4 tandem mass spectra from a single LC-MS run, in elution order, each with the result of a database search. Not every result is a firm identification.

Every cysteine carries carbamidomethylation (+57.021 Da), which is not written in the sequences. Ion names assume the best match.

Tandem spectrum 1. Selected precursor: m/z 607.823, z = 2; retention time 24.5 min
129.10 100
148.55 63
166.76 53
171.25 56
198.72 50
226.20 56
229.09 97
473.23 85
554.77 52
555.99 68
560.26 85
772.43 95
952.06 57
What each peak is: y(1)-H2O = 129.10, b(2) = 229.09, y(4) = 473.23, y(5) = 560.26, y(7) = 772.43
Leading candidate: NNTLLVSPNDK (90%)
Mods: none
Elemental formula: C51H87N15O19
Share of listed intensity explained: 50%
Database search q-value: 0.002
Order taken from the database: T3-L4, L5-V6, P8-K11

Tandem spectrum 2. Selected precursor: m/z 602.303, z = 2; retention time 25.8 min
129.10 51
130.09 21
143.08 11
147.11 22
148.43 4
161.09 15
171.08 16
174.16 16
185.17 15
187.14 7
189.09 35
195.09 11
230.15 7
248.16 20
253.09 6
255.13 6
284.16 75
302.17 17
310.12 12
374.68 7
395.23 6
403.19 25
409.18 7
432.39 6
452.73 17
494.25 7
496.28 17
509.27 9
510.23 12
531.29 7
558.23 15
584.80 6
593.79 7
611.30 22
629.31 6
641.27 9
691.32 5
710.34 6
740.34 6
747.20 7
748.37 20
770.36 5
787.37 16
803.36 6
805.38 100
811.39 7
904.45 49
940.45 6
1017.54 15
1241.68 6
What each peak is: no ion series assigned
Leading candidate: no peptide assigned

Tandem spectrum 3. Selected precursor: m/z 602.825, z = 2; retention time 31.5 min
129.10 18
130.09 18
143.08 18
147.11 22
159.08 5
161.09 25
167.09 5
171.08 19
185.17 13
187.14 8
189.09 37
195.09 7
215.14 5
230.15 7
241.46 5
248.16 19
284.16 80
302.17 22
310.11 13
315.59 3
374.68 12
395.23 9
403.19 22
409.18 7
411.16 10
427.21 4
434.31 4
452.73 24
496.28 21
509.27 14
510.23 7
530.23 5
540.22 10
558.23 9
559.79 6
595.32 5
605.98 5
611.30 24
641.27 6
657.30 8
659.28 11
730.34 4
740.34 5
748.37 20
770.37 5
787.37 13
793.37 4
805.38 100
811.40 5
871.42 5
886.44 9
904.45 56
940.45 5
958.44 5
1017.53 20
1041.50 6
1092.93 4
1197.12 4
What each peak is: no ion series assigned
Leading candidate: no reliable match

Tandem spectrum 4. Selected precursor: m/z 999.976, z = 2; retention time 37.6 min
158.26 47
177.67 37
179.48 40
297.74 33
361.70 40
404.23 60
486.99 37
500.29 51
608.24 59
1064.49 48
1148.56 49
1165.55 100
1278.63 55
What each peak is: y(5) = 608.24, b(9) = 1064.49, b(10) = 1165.55, b(11) = 1278.63
Leading candidate: NMSSTKRVCTILADSCR (90%)
Mods: only the fixed ones
Elemental formula: C78H139N27O28S3
Share of listed intensity explained: 40%
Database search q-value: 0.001
Order taken from the database: N1-C9, A13-R17

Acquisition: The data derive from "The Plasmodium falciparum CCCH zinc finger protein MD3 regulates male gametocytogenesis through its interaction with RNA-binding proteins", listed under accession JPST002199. Conditions of this sample: organism: Plasmodium falciparum. Protease: trypsin. Fragmented by HCD.